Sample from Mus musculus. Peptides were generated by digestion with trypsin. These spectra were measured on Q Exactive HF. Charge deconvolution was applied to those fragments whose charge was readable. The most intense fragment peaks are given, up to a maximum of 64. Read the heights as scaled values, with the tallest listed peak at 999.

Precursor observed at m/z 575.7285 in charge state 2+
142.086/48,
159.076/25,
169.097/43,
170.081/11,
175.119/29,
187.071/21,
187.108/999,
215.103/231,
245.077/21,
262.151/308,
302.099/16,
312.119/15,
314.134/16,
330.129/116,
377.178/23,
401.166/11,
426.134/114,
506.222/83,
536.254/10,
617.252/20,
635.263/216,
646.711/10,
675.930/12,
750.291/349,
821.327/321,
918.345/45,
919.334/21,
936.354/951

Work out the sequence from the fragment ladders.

The precursor has m/z 575.7285 and charge 2+, which gives a neutral mass of 1149.442 Da.

Take water plus a proton (19.018) as the start and read the y series from the C-terminus:
y1 175.119: +156.101 = R
y2 262.151: +87.032 = S
y3 377.178: +115.027 = D
y4 506.222: +129.044 = E
y5 635.263: +129.041 = E
y6 750.291: +115.028 = D
y7 821.327: +71.036 = A
y8 936.354: +115.027 = D
Subtract the last y ion from the whole peptide (MH+): 214.10 = a gap (could be D + V, in either order)

b fragments, read from the N-terminus, starting with one proton (1.007):
b2 215.103: +214.096 = a gap (could be D + V, in either order)
b3 330.129: +115.026 = D
b4 401.166: +71.037 = A

Combined: [gap 214.096]DADEEDSR. These steps give only the mass of each gap.

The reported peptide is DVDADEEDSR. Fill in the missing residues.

DV weighs 214.095, for the gap of 214.096.
Total: 1149.442 Da calculated, 1149.442 Da from the precursor.

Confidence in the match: 99%
Ion assignments:
175.119 y1
262.151 y2
377.178 y3
506.222 y4
635.263 y5
750.291 y6
821.327 y7
936.354 y8
215.103 b2
330.129 b3
401.166 b4
617.252 y5-H2O
918.345 y8-H2O
919.334 y8-NH3
312.119 b3-H2O
187.108 a2
159.076 internal DA-CO
187.071 internal DA
245.077 internal DE
302.099 internal DAD